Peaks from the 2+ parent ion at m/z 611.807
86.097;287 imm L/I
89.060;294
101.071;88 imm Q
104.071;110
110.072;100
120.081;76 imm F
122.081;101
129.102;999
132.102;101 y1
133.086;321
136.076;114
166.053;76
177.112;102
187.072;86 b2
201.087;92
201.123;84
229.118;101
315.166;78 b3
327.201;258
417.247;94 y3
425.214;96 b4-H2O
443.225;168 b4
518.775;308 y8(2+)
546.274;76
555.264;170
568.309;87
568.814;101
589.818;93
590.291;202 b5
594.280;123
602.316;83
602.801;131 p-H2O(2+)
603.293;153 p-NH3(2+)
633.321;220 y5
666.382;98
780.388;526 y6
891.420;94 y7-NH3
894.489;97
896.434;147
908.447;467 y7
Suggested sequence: GEKQFSEERI 99%
Mods: none | Molecular formula: C52H83N15O19 | Calculated monoisotopic mass: 1221.5990 Da | Intensity explained: 45% | Cleavages seen: 6 of 9 | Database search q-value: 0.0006 | Species: Homo sapiens

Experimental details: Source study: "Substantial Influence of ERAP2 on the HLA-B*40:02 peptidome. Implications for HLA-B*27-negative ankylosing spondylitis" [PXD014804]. The origin of the sample is Homo sapiens. Experimental condition: strain: HMy2.C1R transfected with HLA-B*40:02; material: B lymphoblastoid cells; extract: HLA class I-bound peptides (W6/32 immunoaffinity, acid elution). Data were acquired on peptides that had not been treated with a protease. The instrument in this experiment was Q Exactive; ions were fragmented by HCD.